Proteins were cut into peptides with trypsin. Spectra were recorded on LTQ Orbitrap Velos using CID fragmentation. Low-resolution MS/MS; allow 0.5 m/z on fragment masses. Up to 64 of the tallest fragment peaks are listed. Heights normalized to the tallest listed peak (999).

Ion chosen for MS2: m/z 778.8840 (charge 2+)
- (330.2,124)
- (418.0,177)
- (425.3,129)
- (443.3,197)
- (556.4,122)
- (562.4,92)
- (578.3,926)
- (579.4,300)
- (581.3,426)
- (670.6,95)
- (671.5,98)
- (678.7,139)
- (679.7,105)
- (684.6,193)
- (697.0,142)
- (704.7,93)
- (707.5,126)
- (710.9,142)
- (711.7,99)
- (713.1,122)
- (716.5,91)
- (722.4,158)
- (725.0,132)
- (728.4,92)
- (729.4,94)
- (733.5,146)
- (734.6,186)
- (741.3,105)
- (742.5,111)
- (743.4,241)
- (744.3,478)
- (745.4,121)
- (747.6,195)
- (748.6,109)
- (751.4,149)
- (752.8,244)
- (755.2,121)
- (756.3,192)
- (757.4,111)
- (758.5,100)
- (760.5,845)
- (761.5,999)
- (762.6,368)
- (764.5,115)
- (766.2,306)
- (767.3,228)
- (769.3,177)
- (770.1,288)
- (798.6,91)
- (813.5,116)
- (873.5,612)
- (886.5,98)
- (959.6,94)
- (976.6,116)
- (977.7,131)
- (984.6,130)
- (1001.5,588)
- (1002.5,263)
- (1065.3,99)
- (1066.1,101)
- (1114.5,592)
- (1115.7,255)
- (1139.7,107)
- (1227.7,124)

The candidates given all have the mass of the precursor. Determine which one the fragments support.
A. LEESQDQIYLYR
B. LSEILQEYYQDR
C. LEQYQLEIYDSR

B, which is LSEILQEYYQDR. Matched b and y ions stand at 1 for A, 16 for B and 1 for C.

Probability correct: 99%
Assignments: 873.5: y(6), 1114.5: y(8), 1001.5: y(7), 744.3: y(5), 581.3: y(4), 770.1: parent-18^2, 1002.5: y(7)+i, 1115.7: y(8)+i, 443.3: b(4), 722.4: y(11)^2, 425.3: b(4)-18, 330.2: b(3), 1227.7: y(9), 556.4: b(5), 745.4: y(5)+i, 976.6: b(8), 813.5: b(7), 1139.7: b(9), 959.6: b(8)-17